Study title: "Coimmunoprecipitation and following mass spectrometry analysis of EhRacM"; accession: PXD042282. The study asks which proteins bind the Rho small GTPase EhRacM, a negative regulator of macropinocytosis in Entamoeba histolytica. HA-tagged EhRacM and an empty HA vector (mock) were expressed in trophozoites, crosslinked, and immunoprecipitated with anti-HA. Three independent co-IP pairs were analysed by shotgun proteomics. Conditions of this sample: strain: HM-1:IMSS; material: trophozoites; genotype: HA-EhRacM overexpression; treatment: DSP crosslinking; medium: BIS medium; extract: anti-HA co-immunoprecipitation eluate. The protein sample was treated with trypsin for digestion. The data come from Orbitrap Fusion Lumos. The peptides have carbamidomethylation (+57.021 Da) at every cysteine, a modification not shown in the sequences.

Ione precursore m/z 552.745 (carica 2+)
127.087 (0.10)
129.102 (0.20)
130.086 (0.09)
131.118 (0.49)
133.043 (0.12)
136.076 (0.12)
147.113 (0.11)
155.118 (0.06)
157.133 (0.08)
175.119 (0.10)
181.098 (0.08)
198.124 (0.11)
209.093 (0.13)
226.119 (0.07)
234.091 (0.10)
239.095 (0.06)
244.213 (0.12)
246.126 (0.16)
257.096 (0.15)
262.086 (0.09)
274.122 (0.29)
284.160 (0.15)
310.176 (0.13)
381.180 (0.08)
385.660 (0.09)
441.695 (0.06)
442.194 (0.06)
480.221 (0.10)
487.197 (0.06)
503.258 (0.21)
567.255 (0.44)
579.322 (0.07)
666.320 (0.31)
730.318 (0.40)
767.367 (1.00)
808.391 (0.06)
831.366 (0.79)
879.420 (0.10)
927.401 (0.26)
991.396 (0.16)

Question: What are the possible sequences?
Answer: ICTYSGM(+15.99)TR, probability 99%

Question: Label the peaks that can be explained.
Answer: imm(C(cam)) = 133.043, imm(Y) = 136.076, y1 = 175.119, a2 = 246.126, b2 = 274.122, y4 = 480.221, y8-H2O++ = 487.197, y5-CH4SO = 503.258, y5 = 567.255, y6-CH4SO = 666.320, y6 = 730.318, y7-CH4SO = 767.367, y7 = 831.366, y8-CH4SO = 927.401, y8 = 991.396